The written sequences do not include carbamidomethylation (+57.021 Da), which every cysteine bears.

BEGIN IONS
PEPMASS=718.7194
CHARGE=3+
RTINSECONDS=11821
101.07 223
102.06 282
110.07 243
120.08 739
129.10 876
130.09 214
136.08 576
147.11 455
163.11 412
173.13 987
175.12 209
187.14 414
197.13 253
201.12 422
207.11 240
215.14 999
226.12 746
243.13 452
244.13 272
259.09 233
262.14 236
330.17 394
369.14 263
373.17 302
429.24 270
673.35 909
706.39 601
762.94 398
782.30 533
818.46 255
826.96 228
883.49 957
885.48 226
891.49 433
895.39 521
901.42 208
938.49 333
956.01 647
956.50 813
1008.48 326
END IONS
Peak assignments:
ion	m/z
y1	147.11
y2	262.14
y6	673.35
y8	883.49
y13++	706.39
y14++	762.94
y15++	826.96
y16++	891.49
y17++	956.01
b2	244.13
b3	373.17
y1-H2O	129.10
y1-NH3	130.09
y15-NH3++	818.46
b2-H2O	226.12
b17-NH3++	938.49
imm Q	101.07
imm E	102.06
What it could be:
#1 [Carbamyl]-SIEEQLGTEIKPIPSNIDK (confidence 0.99)
Error: +6.9 ppm
Matched intensity: 46%
Source protein: Probable ATP-dependent RNA helicase DDX6 (DDX6, P26196)
Organism: Homo sapiens

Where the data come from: The sample comes from Homo sapiens. The sample: material: cell line; strain: SNU119. Digested with trypsin. These are HCD spectra.